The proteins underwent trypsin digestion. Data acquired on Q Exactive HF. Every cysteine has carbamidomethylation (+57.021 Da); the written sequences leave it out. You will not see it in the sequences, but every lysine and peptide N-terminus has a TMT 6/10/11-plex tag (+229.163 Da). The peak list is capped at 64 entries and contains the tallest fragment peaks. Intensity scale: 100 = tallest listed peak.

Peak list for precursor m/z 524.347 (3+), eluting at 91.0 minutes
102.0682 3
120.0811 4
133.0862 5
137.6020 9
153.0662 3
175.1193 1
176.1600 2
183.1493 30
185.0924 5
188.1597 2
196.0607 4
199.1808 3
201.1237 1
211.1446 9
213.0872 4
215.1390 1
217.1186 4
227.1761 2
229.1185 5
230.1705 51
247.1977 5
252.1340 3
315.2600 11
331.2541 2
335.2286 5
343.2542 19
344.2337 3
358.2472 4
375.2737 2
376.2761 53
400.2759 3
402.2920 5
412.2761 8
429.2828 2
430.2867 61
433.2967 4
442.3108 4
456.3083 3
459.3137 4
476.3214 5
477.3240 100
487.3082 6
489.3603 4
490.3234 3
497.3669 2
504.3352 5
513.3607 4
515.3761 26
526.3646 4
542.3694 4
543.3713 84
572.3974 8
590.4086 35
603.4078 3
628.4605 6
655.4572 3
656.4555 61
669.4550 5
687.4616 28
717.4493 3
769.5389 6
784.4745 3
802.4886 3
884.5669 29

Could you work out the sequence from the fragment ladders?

In neutral form, the 3+ precursor at m/z 524.347 has a mass of 1570.019 Da.

Start at 19.018 (water plus a proton) and follow the y series from the C-terminus:
y1 376.2761: +357.2583 = K(+229.16)
y2 477.3240: +101.0479 = T
y3 590.4086: +113.0846 = L/I
y4 687.4616: +97.0530 = P
y5 802.4886: +115.0270 = D
From the end of the y ladder to the whole peptide (MH+): 768.54 = a gap, left open

The b series goes from the N-terminus, and its starting value is a proton (1.007):
b1 343.2542: +342.2469 = L/I with the terminal +229.16
b2 430.2867: +87.0325 = S
b3 543.3713: +113.0846 = L/I
b4 656.4555: +113.0842 = L/I
b5 769.5389: +113.0834 = L/I
b6 884.5669: +115.0280 = D

We match the spectrum to ISIILDPLTK, calculated mass 1570.011 Da. The steps do not tell L from I, so the letters chosen there are not shown by the ladders.

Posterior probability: 0.99
Peak identities: 183.15 = int PL-28; 185.09 = int DP-28; 199.18 = int II-28; 201.12 = int SI; 211.14 = int PL; 213.09 = int DP; 215.14 = int LT; 227.18 = int II; 229.12 = int LD; 230.17 = whole tag; 315.26 = a1; 335.23 = y4-18(2+); 343.25 = b1; 344.23 = y4(2+); 376.28 = y1; 402.29 = a2; 412.28 = b2-18; 430.29 = b2; 459.31 = y2-18; 477.32 = y2; 515.38 = a3; 543.37 = b3; 572.40 = y3-18; 590.41 = y3; 628.46 = a4; 656.46 = b4; 669.46 = y4-18; 687.46 = y4; 769.54 = b5; 784.47 = y5-18; 802.49 = y5; 884.57 = b6